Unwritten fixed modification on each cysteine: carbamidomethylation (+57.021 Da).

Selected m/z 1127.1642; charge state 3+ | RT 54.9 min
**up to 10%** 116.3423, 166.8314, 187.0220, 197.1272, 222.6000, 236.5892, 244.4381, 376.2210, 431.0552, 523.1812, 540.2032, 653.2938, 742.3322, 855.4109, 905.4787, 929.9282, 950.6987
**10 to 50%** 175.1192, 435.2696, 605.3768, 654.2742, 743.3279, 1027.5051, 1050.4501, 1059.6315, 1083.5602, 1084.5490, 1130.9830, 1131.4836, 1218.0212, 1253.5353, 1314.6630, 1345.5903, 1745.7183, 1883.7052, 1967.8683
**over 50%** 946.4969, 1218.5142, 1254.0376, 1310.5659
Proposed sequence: SNDGTTLAIASSYMYEMDDTEHPEDGIFIR selected as M+1, 90%
Mods: none
Chemical formula: C144H216N36O54S2
Calculated mass: 3377.4704 Da
From protein: Mitotic checkpoint protein BUB3 (BUB3, O43684)
Protein's organism: Homo sapiens
Fragment matches:
175.1192: y1
435.2696: y3
605.3768: y5
742.3322: b8-H2O
743.3279: b8-NH3
855.4109: b9-H2O
946.4969: y8
1083.5602: y9
1130.9830: y18^2
1131.4836: y18^2 13C
1218.0212: y20^2
1218.5142: y20^2 13C
1253.5353: y21^2
1254.0376: y21^2 13C
1345.5903: y23^2

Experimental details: The sample was sourced from Homo sapiens. Fragmented by HCD.